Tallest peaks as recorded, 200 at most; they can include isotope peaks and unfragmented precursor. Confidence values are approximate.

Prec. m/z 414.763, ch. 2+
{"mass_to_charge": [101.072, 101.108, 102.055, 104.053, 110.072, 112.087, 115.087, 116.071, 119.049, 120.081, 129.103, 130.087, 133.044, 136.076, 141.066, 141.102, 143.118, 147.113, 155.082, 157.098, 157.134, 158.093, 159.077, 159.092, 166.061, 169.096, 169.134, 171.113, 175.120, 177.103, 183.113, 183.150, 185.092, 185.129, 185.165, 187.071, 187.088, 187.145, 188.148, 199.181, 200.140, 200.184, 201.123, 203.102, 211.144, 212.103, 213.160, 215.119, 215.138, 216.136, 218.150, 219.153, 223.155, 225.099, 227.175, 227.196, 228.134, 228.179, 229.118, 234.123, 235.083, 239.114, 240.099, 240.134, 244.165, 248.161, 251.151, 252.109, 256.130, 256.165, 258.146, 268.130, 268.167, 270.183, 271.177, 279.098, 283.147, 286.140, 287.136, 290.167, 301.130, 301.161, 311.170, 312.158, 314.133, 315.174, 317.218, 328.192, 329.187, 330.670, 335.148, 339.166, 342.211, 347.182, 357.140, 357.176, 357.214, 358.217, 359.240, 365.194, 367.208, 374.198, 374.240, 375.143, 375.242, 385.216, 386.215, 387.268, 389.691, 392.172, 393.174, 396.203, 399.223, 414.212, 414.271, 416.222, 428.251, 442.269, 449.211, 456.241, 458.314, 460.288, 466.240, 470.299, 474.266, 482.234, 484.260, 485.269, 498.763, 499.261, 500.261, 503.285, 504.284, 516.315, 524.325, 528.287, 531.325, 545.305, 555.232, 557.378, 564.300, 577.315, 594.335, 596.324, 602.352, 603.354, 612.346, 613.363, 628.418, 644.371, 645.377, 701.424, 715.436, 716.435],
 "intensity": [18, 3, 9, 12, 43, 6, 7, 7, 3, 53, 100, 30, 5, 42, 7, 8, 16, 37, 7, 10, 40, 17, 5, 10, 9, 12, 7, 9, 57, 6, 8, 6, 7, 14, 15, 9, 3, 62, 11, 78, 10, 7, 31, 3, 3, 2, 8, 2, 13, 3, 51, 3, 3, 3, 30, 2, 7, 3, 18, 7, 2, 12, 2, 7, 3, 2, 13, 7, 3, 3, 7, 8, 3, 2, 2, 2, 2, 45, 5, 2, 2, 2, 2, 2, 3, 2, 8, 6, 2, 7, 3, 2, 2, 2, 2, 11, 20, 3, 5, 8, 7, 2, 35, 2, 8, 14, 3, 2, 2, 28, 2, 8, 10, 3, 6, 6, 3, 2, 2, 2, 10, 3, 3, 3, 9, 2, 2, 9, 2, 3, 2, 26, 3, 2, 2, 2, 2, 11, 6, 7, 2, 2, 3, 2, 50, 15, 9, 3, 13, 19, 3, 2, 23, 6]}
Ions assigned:
- 129.103: y1-H2O
- 199.181: a2
- 218.150: y2
- 602.352: y6
- 286.140: int VEG
- 147.113: y1
- 374.240: y4
- 201.123: y2-NH3
- 130.087: y1-NH3
- 227.175: b2
- 503.285: y5
- 715.436: y7
- 357.214: y4-NH3
- 603.354: y6 iso1
- 357.176: int EGVA
- 200.140: y2-H2O
- 399.223: int LVEG
- 102.055: immonium E
- 485.269: y5-H2O
- 268.130: int VEG-H2O
- 317.218: y3
- 375.242: y4 iso1
- 228.134: int GVA
- 200.184: a2 iso1
- 716.435: y7 iso1
- 219.153: y2 iso1
- 358.217: y4-NH3 iso1
- 504.284: y5 iso1
- 228.179: b2 iso1
- 101.108: immonium K
Sequence: ILVEGVAK
Confidence: 0.99
Other contenders: none
Monoisotopic mass: 827.5117 Da
Bond coverage: 7 of 7
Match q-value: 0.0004
Protein match: O-methyltransferase family 3 (NCU09674, Q1K6Q9)
Residues: 210-217
Species: Neurospora crassa
Residues whose order the peaks leave open: none

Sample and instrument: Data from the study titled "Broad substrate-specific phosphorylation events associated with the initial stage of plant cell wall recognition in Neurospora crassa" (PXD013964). Organism(s): Neurospora crassa. Experimental condition: strain: FGSC 2489; genotype: wild type; medium: Vogel's salts, pre-grown on 2% sucrose; treatment: D-galacturonic acid + L-rhamnose; dose: 1 mM each; time: 2 minute. The digesting enzyme was trypsin. Note that the instrument was Q Exactive.